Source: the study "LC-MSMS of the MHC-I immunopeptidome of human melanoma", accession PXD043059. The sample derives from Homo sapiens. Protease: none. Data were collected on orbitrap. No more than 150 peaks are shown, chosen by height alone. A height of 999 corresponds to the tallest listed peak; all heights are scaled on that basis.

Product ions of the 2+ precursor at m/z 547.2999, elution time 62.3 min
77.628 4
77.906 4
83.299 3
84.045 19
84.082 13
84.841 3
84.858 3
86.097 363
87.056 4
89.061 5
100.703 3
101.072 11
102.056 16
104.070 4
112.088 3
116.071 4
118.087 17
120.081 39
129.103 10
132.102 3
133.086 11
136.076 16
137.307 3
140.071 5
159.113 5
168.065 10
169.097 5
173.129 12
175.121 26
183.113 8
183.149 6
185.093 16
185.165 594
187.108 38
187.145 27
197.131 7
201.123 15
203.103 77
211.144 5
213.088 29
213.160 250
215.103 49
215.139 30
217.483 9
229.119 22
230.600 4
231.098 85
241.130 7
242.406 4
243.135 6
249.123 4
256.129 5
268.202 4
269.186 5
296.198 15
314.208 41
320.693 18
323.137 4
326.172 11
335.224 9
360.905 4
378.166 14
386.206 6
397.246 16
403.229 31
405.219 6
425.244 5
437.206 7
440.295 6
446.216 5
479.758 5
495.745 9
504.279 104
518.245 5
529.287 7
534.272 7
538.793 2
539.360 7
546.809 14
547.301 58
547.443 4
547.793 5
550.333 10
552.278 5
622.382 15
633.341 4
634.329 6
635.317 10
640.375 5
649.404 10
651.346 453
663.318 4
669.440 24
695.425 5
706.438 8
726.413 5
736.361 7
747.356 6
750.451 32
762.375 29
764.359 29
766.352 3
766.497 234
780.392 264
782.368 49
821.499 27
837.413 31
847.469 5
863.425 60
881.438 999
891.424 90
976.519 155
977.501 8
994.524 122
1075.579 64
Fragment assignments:
84.045  imm E-H2O
86.097  imm L/I
102.056  imm E
112.088  imm R-NH3
118.087  y1
120.081  imm F
185.165  a2
187.145  internal LT-CO
197.131  internal LT-H2O
203.103  internal TE-CO
213.088  internal TE-H2O
213.160  b2
215.139  internal LT
229.119  y2-H2O
231.098  internal TE
249.123  internal FT
296.198  b3-H2O
314.208  b3
326.172  y5^2
378.166  internal TEF
386.206  y3-NH3
403.229  y3
425.244  b4-H2O
479.758  b8-H2O^2
504.279  y4
534.272  internal EFTR
538.793  p-NH3^2
547.301  p^2
633.341  y5-H2O
634.329  y5-NH3
651.346  y5
762.375  y6-H2O
780.392  y6
847.469  b7
863.425  y7-H2O
881.438  y7
976.519  b8
977.501  y8-NH3
994.524  y8
Possible sequences:
#1 VLTEFTREV (0.99)
Chemical formula: C49H80N12O16 | Calculated mass: 1092.5815 Da | Bonds covered: 8 of 8 | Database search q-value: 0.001 | Source protein: Importin-9 (IPO9, Q96P70) | Organism: Homo sapiens | Neutral mass: 1092.585 Da | Order not shown by the fragments: none